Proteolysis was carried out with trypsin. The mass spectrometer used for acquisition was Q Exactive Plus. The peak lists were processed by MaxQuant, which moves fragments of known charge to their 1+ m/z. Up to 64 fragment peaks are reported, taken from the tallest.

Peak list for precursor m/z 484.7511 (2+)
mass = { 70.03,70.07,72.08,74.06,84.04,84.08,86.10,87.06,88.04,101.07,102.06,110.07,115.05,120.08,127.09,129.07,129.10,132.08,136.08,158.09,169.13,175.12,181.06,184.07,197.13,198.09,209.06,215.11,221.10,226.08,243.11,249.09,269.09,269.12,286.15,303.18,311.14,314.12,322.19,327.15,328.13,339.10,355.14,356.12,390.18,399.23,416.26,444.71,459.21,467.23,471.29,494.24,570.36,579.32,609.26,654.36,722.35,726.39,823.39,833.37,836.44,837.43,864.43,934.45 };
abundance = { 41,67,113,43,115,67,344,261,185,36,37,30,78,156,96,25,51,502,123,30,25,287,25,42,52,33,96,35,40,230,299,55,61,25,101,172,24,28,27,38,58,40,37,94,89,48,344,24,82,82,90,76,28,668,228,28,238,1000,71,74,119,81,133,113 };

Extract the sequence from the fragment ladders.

The precursor ion at m/z 484.7511 carries charge 2+, so its neutral mass is 967.488 Da.

y series | from C-terminus | start H2O + H+ (19.018):
y1 175.12: +156.10 = R
y2 303.18: +128.06 = Q
y3 416.26: +113.08 = L/I
y4 579.32: +163.06 = Y
y5 726.39: +147.07 = F
MH+ minus the last y ion: 242.10 = maybe N + Q; order not shown

From the N-terminus, the b series, with one proton (1.007) as its origin:
b2 243.11: +242.10 = maybe N + Q; order not shown
b3 390.18: +147.07 = F

These steps get as far as [242.10 Da]FYLQR, leaving the gaps open. I and L are not distinguished.

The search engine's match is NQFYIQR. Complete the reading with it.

NQ accounts for the 242.10 gap (calc. 242.102).
Total: 967.488 Da calculated, 967.488 Da from the precursor.

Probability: 99%
Peaks accounted for:
immonium Q-NH3	84.04
immonium L/I	86.10
a1	87.06
immonium Q	101.07
immonium F	120.08
immonium Y	136.08
y1-NH3	158.09
y1	175.12
a2	215.11
b2-NH3	226.08
b2	243.11
y2-NH3	286.15
y2	303.18
internal-FY	311.14
b3	390.18
y3-NH3	399.23
y3	416.26
y4	579.32
y5	726.39
y6-NH3	837.43